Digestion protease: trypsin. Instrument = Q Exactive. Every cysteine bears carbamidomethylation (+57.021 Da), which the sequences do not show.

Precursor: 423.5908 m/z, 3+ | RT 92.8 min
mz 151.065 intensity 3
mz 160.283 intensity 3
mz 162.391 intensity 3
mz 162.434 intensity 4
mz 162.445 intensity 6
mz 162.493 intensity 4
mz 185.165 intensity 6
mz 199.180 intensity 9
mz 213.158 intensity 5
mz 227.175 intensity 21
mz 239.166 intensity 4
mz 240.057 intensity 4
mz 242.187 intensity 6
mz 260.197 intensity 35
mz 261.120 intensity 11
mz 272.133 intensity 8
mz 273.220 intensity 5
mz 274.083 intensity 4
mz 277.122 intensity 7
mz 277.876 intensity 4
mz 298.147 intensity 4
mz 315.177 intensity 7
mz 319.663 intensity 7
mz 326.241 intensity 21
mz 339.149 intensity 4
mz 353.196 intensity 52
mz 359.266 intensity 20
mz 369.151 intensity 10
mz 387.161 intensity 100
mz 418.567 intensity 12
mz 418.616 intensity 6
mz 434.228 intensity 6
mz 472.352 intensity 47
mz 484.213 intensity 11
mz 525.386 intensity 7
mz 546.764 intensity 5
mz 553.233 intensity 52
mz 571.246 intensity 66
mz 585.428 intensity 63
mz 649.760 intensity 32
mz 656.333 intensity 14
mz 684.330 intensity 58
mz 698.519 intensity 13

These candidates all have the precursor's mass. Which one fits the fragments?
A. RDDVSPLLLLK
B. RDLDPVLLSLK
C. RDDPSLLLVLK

Result: C, RDDPSLLLVLK. Matched b and y ions per candidate: 3 for A, 2 for B and 10 for C.

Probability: 99%
Fragment matches:
| m/z | ion |
|---|---|
| 185.165 | internal-LV-CO |
| 199.180 | internal-LL-CO |
| 213.158 | internal-LV |
| 227.175 | internal-LL |
| 242.187 | y(2)-H2O |
| 260.197 | y(2) |
| 272.133 | b(2) |
| 277.122 | b(5)-H2O^2 |
| 326.241 | internal-LLV |
| 359.266 | y(3) |
| 369.151 | b(3)-H2O |
| 387.161 | b(3) |
| 472.352 | y(4) |
| 484.213 | b(4) |
| 553.233 | b(5)-H2O |
| 571.246 | b(5) |
| 585.428 | y(5) |
| 656.333 | a(6) |
| 684.330 | b(6) |
| 698.519 | y(6) |